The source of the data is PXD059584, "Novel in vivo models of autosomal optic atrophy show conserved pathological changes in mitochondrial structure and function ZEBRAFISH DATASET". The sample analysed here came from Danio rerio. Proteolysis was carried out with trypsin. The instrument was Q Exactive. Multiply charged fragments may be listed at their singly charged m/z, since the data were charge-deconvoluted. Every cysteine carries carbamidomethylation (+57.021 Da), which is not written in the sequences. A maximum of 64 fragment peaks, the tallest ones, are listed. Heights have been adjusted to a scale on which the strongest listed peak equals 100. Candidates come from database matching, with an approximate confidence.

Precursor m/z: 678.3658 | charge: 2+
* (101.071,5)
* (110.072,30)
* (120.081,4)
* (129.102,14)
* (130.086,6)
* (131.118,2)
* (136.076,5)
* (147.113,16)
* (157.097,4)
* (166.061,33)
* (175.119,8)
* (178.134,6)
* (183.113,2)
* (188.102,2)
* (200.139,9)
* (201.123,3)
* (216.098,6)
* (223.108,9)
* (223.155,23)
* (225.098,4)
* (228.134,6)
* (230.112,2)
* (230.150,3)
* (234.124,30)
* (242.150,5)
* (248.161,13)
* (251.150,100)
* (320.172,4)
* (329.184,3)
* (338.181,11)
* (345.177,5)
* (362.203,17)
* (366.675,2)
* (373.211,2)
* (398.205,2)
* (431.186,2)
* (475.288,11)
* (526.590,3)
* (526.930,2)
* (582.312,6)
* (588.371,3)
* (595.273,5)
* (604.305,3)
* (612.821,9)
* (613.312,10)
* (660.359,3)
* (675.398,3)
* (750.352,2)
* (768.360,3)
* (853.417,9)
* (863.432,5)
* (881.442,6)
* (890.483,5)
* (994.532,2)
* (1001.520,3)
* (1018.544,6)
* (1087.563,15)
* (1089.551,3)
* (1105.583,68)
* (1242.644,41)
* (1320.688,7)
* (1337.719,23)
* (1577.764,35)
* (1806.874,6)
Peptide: LHSQNTSLINTK
Certainty: possible
Lower-ranked matches: LHSQNTSLLNTK (possible)
The sequence fits with Ile and with Leu.
Interpreted peaks (top candidate):
101.071	imm. Q
110.072	imm. H
129.102	y1-H2O
130.086	y1-NH3
147.113	y1
183.113	int SL-H2O
188.102	int SQ-CO
200.139	int IN-CO
201.123	int SL
216.098	int SQ
223.155	a2
225.098	int HS
228.134	int IN
230.150	y2-H2O
248.161	y2
251.150	b2
320.172	b3-H2O
329.184	int INT
338.181	b3
345.177	y3-NH3
362.203	y3
431.186	int SQNT
475.288	y4
588.371	y5
612.821	y11-H2O++
613.312	y11-NH3++
675.398	y6
750.352	b7-H2O
768.360	b7
863.432	b8-H2O
881.442	b8
890.483	y8
994.532	b9
1001.520	y9-NH3
1018.544	y9
1087.563	y10-H2O
1105.583	y10
1242.644	y11